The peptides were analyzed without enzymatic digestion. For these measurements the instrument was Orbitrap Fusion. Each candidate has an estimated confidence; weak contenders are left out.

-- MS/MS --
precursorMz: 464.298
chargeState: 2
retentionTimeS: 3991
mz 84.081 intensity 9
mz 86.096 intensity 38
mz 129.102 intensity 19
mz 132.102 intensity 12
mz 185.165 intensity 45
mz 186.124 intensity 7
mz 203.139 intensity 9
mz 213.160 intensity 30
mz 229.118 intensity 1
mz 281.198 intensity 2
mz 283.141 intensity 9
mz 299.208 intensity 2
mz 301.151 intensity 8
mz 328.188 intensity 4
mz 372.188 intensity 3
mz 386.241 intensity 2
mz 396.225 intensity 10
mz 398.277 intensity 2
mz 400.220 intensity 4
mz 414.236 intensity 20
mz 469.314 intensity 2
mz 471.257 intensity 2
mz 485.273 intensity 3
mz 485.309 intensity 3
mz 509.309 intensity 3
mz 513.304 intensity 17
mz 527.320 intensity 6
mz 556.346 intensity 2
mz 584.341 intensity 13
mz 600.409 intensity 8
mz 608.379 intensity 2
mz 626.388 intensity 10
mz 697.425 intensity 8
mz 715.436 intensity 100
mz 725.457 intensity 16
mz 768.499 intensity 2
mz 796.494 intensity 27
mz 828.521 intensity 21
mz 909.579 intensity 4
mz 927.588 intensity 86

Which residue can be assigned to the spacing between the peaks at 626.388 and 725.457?
The gap amounts to 99.069; the matching residue is valine (V) at residue mass 99.068.

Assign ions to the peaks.
| m/z | ion |
|---|---|
| 84.08 | imm K-17 |
| 86.10 | imm L/I |
| 132.10 | y1 |
| 185.17 | a2 |
| 186.12 | internal GK |
| 203.14 | y2 |
| 213.16 | b2 |
| 229.12 | internal LD |
| 299.21 | internal GKI |
| 301.15 | internal DGK |
| 328.19 | b3 |
| 398.28 | internal GKIV |
| 414.24 | internal LDGK |
| 485.31 | a5 |
| 513.30 | b5 |
| 600.41 | y6 |
| 608.38 | b6-18 |
| 626.39 | b6 |
| 697.43 | y7-18 |
| 715.44 | y7 |
| 725.46 | b7 |
| 768.50 | a8 |
| 796.49 | b8 |
| 828.52 | y8 |
| 927.59 | p |

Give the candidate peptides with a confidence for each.
VLDGKIVAL
Est. probability: 99%

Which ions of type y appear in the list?
y1, y2, y6, y7 and y8.

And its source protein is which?
Homologous-pairing protein 2 homolog (PSMC3IP, Q9P2W1), residues 88 to 96.

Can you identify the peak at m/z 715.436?
For m/z 715.436, the assignment is y7: the last 7 residues (DGKIVAL), charge 1+.